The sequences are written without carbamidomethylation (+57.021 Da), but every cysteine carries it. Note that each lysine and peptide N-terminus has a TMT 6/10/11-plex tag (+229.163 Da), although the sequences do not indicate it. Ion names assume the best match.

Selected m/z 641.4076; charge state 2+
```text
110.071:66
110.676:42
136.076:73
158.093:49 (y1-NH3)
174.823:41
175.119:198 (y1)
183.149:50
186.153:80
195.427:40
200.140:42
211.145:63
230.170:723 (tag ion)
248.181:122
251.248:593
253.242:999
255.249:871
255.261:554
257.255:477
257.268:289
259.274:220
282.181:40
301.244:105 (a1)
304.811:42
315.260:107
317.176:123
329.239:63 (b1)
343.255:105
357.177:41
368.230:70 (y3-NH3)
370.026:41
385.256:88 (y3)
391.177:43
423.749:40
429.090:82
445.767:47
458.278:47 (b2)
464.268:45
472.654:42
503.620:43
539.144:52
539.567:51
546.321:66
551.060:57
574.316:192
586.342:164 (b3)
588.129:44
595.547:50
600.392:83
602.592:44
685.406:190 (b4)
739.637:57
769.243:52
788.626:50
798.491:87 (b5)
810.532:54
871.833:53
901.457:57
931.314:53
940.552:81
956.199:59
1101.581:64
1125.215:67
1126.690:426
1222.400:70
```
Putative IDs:
- VEQVIVPLR - 90%
Chemical formula: C56[13C]4H105N14[15N]O15; Monoisotopic mass: 1280.8019 Da; Intensity explained: 20%; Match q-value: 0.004; Observed mass: 1280.801 Da; Order not fixed by the main ion series: P7-L8

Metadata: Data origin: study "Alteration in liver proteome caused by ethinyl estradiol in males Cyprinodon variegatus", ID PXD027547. The specimen is from Cyprinodon variegatus. Recorded for this sample: run type: fraction series; material: liver; sex: male; TMT mix: 5 ethinyl estradiol 100 ng/L pools and 5 solvent control (DMSO) pools; time: 7 days exposure. The proteins were cleaved with trypsin. Instrument = LTQ Orbitrap Elite.